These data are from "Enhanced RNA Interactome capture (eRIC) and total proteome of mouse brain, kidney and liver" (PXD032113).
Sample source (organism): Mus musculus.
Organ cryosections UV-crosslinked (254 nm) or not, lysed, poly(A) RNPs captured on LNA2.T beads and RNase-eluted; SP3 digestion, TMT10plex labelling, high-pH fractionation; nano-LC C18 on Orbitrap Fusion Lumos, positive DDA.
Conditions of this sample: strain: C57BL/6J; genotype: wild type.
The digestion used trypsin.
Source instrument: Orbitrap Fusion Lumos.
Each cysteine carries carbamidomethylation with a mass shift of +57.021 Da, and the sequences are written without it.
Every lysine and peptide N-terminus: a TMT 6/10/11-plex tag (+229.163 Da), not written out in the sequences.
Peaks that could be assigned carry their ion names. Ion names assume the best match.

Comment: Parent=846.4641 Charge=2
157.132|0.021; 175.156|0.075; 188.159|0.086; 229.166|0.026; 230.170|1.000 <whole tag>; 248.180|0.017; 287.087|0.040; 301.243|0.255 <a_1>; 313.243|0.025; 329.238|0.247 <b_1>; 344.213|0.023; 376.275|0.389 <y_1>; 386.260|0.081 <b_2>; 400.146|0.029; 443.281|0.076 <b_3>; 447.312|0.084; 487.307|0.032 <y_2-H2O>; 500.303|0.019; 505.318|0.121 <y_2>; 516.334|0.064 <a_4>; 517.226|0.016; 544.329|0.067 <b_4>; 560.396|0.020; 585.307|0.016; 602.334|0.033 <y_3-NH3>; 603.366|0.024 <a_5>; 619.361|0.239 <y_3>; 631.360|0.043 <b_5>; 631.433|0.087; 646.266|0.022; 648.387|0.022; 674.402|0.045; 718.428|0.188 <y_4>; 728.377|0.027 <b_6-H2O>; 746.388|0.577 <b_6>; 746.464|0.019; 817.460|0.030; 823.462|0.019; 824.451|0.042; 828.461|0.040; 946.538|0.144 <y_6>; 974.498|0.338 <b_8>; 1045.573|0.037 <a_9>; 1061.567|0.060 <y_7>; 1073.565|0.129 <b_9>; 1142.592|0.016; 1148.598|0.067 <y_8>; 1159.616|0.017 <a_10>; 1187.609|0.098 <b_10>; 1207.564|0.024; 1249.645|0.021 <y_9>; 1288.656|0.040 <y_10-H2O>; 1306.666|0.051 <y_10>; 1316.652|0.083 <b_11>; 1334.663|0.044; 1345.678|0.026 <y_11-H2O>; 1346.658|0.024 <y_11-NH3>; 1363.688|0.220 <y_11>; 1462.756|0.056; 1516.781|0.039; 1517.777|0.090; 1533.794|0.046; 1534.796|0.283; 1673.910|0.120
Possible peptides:
1. VGGTSDVEVNEK: 99%
Modifications: only the fixed ones; Formula: C66[13C]8H124N16[15N]2O26; Monoisotopic mass: 1690.9143 Da; Share of listed intensity explained: 76%; Backbone bonds with an ion: 10 of 11; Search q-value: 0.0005; Organism: Mus musculus; Measured neutral mass: 1690.914 Da; Residues the ladder does not order: V7-E8